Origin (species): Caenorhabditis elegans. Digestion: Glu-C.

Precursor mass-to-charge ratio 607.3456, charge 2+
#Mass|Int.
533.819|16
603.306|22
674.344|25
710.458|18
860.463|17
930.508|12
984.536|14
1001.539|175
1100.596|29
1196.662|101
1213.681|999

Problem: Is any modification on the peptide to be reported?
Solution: No, there is none to report.

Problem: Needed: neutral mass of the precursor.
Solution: Computed: 1212.677 Da. Method: (m/z − 1.00728) × 2.

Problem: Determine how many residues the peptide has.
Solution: Its length is 12 residues.

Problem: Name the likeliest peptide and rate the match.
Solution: LVAAGKAVKNNE
Certainty: 0.99

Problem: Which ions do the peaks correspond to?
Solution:
m/z 533.82: b11^2+
m/z 603.31: y5
m/z 674.34: y6
m/z 710.46: b8
m/z 930.51: y9
m/z 1001.54: y10
m/z 1100.60: y11
m/z 1213.68: precursor

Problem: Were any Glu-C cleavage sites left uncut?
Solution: No.